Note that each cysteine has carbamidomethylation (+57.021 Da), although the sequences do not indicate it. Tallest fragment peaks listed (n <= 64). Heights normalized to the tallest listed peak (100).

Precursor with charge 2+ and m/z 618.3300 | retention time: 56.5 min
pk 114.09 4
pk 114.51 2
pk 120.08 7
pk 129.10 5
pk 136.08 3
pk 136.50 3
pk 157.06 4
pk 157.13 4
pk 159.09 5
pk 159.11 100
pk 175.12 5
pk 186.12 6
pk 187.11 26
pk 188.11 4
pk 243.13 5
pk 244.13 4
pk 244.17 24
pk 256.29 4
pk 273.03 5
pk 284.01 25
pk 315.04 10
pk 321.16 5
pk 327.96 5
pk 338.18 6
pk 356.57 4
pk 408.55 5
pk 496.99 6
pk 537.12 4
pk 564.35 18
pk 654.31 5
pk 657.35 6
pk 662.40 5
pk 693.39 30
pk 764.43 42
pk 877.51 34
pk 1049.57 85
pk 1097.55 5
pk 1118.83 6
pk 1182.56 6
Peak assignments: 175.12 y1 | 338.18 y2 | 564.35 y4 | 693.39 y5 | 764.43 y6 | 877.51 y7 | 1049.57 y9 | 187.11 b2 | 244.13 b3 | 321.16 y2-NH3 | 654.31 b7-H2O | 159.11 a2 | 243.13 internal-EL | 136.08 immonium Y
Best match: SVGDLAELLYR (90%)
PTMs: none
Calculated mass: 1234.6558 Da
Error: -8.3 ppm
Residues the ladder does not order: S1-V2

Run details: Species of origin: Homo sapiens. Peptides were fragmented with HCD.